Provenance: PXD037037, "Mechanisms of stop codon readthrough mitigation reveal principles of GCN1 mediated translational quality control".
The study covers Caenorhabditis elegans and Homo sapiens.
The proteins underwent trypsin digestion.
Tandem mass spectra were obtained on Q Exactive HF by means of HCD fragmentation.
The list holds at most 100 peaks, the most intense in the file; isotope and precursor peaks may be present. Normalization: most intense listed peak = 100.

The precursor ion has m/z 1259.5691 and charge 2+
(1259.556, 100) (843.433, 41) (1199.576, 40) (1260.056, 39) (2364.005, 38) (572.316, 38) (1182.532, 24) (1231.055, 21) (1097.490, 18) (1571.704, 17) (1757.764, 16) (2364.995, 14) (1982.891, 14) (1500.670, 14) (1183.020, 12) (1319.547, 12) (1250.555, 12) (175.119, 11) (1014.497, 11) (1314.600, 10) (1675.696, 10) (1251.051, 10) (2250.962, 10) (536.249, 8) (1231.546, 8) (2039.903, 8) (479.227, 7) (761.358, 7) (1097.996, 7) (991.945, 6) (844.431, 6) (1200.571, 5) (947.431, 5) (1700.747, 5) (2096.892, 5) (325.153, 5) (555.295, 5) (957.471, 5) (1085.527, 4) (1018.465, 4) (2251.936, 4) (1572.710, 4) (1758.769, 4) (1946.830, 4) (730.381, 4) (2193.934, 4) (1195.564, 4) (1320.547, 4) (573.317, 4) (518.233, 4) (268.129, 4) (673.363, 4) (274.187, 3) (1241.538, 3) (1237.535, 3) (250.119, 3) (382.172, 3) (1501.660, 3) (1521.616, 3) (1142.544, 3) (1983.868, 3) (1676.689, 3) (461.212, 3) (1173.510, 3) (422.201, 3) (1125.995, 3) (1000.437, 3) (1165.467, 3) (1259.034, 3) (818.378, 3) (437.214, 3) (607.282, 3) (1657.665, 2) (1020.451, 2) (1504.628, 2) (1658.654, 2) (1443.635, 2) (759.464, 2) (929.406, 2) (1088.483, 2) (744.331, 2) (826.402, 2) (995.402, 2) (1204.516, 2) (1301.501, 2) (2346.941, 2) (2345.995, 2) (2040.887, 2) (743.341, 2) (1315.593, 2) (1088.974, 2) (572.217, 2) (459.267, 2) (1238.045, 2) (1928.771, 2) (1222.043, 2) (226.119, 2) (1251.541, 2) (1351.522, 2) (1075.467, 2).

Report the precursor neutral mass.
Neutral mass: 2517.124 Da; formula: (m/z − 1.00728) × 2.

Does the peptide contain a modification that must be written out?
Yes, it carries oxidation on P3, oxidation on P21 and oxidation on P24.

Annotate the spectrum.
y1 (175.119); y2 (274.187); y4 (459.267); y5 (572.316); y6 (673.363); y7 (730.381); y8 (843.433); y9 (957.471); y10 (1014.497); y11 (1085.527); y12 (1142.544); y13 (1199.576); y14 (1314.600); y15 (1443.635); y16 (1500.670); y17 (1571.704); y18 (1700.747); y19 (1757.764); y21 (1982.891); y21 2+ (991.945); y22 (2039.903); y22 2+ (1020.451); y23 (2096.892); y24 2+ (1097.490); y25 (2250.962); y25 2+ (1125.995); y26 (2364.005); y26 2+ (1182.532); y27 2+ (1231.055); b3 (268.129); b4 (325.153); b5 (422.201); b6 (479.227); b7 (536.249); b9 (761.358); b10 (818.378); b11 (947.431); b12 (1018.465); b13 (1075.467); b14 (1204.516); b15 (1319.547); b18 (1504.628); b20 (1675.696); b23 (1946.830); y5-NH3 (555.295); y8-NH3 (826.402); y24-H2O 2+ (1088.483); y26-H2O (2345.995); y26-H2O 2+ (1173.510); y27-H2O 2+ (1222.043); b3-H2O (250.119); b6-H2O (461.212); b7-H2O (518.233); b9-H2O (743.341); b9-NH3 (744.331); b11-H2O (929.406); b12-H2O (1000.437); b20-H2O (1657.665); b23-H2O (1928.771); parent-H2O 2+ (1250.555); parent 2+ (1259.556); internal PQ (226.119); internal P[+15.9949]GPGG (382.172); internal PGGPQ (437.214); y5 13C (573.317); y8 13C (844.431); y24 2+ 13C (1097.996); y13 13C (1200.571); parent-H2O 2+ 13C (1251.051); parent 2+ 13C (1260.056); y14 13C (1315.593); b15 13C (1320.547); y17 13C (1572.710); b20-H2O 13C (1658.654); b20 13C (1676.689); y19 13C (1758.769); y26 13C (2364.995)

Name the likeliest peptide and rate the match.
* GPP[+15.9949]GPGGPQGEAGEDGGAGNP[+15.9949]GTP[+15.9949]GQVR 0.90